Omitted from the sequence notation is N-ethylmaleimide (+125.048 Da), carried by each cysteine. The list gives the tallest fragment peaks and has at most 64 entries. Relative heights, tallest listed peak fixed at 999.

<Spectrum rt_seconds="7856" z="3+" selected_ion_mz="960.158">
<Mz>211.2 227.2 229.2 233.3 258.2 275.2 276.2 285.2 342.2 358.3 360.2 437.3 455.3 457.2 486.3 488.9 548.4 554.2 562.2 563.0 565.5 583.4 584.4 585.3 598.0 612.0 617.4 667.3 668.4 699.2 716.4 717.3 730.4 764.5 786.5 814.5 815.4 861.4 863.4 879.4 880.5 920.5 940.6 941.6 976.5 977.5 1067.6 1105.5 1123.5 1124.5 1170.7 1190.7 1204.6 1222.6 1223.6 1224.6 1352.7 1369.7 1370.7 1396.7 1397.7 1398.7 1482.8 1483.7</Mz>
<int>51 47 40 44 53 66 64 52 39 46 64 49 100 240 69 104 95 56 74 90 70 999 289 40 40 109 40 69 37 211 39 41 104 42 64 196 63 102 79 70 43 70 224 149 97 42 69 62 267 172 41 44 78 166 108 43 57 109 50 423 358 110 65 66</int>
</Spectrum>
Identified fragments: 486.3 y4; 583.4 y5; 730.4 y6; 940.6 y8; 1170.7 y10; 1396.7 y12; 699.2 y12^2; 360.2 b3; 764.5 b6; 879.4 b7; 976.5 b8; 488.9 b8^2; 1123.5 b9; 562.2 b9^2; 1222.6 b10; 612.0 b10^2; 1369.7 b11; 1482.8 b12; 258.2 y2-H2O; 285.2 b2-H2O; 342.2 b3-H2O; 617.4 b5-H2O; 861.4 b7-H2O; 1105.5 b9-H2O; 1204.6 b10-H2O; 1352.7 b11-NH3; 275.2 a2; 584.4 y5 isotope; 880.5 b7 isotope; 941.6 y8 isotope; 977.5 b8 isotope; 1124.5 b9 isotope; 1223.6 b10 isotope; 1370.7 b11 isotope; 1397.7 y12 isotope; 1483.7 b12 isotope
Likeliest peptide: (ac)-LFGFKEDPFVFIPEDDPLFPPIEK [fairly confident]
Formula: C142H200N26O38
Calculated monoisotopic mass: 2877.4517 Da
Backbone bonds with an ion: 13 of 23
Observed mass: 2877.452 Da

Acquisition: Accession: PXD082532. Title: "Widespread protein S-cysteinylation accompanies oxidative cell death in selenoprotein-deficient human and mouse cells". Species listed for the study: Homo sapiens and Mus musculus. The sample: extract: in-gel tryptic digest. The sample was digested using trypsin. Run on Orbitrap Fusion Lumos, fragmented with HCD. Fragment m/z values are accurate only to about 0.5.